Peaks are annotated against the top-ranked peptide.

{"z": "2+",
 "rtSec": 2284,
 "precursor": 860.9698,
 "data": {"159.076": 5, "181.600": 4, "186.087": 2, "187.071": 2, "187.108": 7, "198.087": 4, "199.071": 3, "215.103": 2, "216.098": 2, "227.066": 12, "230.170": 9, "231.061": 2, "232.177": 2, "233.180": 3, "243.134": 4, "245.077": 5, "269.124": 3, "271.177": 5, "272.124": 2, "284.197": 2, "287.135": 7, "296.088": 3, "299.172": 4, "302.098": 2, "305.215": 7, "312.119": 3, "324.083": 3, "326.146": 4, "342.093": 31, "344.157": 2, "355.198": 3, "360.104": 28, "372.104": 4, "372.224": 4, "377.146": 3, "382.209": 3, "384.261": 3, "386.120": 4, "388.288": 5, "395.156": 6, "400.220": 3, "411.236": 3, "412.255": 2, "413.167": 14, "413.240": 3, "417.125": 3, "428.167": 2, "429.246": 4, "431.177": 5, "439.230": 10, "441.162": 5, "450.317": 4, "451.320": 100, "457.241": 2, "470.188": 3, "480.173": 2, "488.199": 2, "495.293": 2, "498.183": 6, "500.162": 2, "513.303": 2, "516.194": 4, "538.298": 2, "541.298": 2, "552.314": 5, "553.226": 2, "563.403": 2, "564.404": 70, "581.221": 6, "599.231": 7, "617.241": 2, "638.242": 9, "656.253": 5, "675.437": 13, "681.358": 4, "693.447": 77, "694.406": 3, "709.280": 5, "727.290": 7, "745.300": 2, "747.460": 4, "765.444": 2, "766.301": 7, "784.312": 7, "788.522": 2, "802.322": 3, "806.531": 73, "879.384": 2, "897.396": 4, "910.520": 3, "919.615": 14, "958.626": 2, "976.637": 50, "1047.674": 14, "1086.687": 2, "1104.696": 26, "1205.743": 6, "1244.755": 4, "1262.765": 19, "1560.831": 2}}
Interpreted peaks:
y1	451.320
y2	564.404
y3	693.447
y4	806.531
y5	919.615
y6	976.637
y7	1047.674
y8	1104.696
y9	1205.743
y10	1262.765
b2	245.077
b3	360.104
b5	516.194
b6	617.241
b8	745.300
b9	802.322
y3-H2O	675.437
y4-H2O	788.522
y6-H2O	958.626
y8-H2O	1086.687
y10-H2O	1244.755
b2-H2O	227.066
b3-H2O	342.093
b4-H2O	441.162
b5-H2O	498.183
b6-H2O	599.231
b7-H2O	656.253
b8-H2O	727.290
b9-H2O	784.312
b10-H2O	897.396
a5	488.199
int. GT	159.076
int. GAG	186.087
int. DV-CO	187.108
int. GTG-H2O	198.087
int. DV	215.103
int. GTG	216.098
int. DD	231.061
int. LE	243.134
int. DVG	272.124
int. GLL	284.197
int. GTGA	287.135
int. GAGL	299.172
int. GLLE	413.240
tag ion	305.215
Candidates:
1) EDDVGTGAGLLEIK(+304.21) (99%)
Mods: a TMTpro tag on K14
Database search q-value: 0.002
Protein's organism: Mus musculus
Observed mass: 1719.925 Da

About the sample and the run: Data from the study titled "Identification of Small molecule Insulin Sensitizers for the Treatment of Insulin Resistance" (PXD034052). The material is from Mus musculus. Sample conditions: multiplex: pooled TMTpro-16plex channels of mixed experimental conditions. Peptides were generated by digestion with trypsin. Mass spectrometer: Orbitrap Eclipse. Fragmentation method: HCD.